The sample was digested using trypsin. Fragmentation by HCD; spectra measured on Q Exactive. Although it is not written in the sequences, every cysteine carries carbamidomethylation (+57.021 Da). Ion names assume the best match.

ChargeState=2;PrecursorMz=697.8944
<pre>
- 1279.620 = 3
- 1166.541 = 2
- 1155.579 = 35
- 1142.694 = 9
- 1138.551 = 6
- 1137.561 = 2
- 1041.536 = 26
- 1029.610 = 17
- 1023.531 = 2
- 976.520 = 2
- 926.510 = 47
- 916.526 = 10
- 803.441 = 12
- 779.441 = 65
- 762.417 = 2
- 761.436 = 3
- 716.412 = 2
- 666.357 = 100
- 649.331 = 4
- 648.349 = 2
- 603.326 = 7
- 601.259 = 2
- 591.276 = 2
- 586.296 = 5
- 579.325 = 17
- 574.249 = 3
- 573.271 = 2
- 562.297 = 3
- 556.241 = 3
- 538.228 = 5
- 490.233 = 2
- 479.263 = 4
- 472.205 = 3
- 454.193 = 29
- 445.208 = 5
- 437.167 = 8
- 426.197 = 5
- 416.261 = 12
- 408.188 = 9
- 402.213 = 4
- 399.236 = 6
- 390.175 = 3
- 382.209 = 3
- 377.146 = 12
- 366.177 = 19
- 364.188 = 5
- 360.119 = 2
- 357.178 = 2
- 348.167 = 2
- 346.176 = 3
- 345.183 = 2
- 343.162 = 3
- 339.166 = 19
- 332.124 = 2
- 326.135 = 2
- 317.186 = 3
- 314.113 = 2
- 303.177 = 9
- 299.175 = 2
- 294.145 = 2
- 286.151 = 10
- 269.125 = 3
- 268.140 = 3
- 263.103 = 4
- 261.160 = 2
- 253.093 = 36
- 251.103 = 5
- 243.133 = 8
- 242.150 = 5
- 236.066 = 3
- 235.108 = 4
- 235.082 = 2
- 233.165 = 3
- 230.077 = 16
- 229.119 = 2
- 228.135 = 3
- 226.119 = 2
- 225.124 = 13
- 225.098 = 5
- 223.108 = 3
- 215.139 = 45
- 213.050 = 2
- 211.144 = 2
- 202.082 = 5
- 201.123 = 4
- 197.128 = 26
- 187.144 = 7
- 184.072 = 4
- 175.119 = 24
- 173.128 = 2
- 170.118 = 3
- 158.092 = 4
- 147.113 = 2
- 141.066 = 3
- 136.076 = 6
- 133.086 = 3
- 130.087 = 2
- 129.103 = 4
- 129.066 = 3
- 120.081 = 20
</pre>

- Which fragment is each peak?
  - 175.119: y1 +R
- 603.326: y5
- 716.412: y6 +I
- 803.441: y7 +S
- 916.526: y8 +I
- 1029.610: y9 +L
- 1142.694: y10 +I
- 253.093: b2 +DH
- 366.177: b3 +I
- 479.263: b4 +L
- 158.092: y1-NH3
- 402.213: y3-NH3
- 586.296: y5-NH3
- 235.082: b2-H2O
- 348.167: b3-H2O
- 225.098: a2
- 120.081: imm F

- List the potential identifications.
    DHILISIPSPFR, firm

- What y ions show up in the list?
  y1, y5, y6, y7, y8, y9 and y10.

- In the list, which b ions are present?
  b2, b3 and b4.